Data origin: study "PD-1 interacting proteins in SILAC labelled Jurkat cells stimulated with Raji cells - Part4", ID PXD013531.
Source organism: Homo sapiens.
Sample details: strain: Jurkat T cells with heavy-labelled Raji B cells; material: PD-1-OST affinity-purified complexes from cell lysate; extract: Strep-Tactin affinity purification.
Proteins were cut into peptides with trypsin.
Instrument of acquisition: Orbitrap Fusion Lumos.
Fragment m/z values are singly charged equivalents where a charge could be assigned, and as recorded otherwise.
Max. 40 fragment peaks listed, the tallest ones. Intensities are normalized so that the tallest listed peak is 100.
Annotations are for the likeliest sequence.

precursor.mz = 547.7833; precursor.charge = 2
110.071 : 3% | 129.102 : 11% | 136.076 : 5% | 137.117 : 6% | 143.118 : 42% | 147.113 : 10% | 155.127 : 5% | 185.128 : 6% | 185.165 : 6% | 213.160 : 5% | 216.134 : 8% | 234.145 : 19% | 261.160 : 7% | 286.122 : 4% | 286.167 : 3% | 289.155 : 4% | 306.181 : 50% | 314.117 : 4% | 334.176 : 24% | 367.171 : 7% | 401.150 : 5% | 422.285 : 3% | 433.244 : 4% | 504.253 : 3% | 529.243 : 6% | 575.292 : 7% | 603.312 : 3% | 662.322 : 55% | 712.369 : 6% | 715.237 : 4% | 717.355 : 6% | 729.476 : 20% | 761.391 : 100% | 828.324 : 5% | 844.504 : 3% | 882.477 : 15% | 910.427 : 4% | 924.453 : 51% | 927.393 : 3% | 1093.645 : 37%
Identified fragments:
- immonium Y, 136.076
- a1, 143.118
- a2, 306.181
- b2, 334.176
- b3, 433.244
- y5, 504.253
- y6, 575.292
- y7, 662.322
- y8, 761.391
- y9, 924.453
Ranked matches:
- [Carbamidomethyl]-IYVSANSGAR 85%
- another sequence or form 15%
Formula: C46H75N15O16
Cleavages seen: 5 of 9
Protein match: Acetyl-CoA carboxylase 1 (ACACA, Q13085)